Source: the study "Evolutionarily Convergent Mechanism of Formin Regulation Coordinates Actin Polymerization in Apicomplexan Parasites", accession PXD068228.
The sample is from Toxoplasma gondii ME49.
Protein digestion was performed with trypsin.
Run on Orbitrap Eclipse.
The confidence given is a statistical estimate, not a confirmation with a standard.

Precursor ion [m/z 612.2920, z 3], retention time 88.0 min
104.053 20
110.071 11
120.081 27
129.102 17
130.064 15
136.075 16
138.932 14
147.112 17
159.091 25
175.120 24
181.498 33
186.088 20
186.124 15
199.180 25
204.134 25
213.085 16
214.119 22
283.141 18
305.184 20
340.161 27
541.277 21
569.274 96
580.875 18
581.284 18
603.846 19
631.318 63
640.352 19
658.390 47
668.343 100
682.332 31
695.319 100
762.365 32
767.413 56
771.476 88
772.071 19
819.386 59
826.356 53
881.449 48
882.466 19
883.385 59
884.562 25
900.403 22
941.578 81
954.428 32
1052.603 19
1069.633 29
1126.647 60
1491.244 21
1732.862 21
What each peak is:
104.05,imm M
129.10,y1-H2O
147.11,y1
159.09,imm W
186.09,internal-NA
186.12,y2-H2O
204.13,y2
214.12,internal-VN
305.18,y3
541.28,a5
569.27,b5
631.32,y6-CH4SO
640.35,a6
668.34,b6
695.32,y6
762.37,y14++
767.41,b7
819.39,y8-CH4SO
826.36,y7
881.45,b8
883.39,y8
954.43,y9
Interpretation: VPDWAVVNAGMGM[+15.9949]WTGK
Assignment confidence: 99%
Molecular formula: C82H123N21O23S2; Theoretical neutral mass: 1833.8542 Da; Precursor mass error: -0.0 ppm; Intensity explained: 55%; Bonds covered: 11 of 16; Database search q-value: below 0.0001; Species: Toxoplasma gondii; Neutral mass: 1833.854 Da; Residues the ladder does not order: V1-D3, W4-A5, G12-W14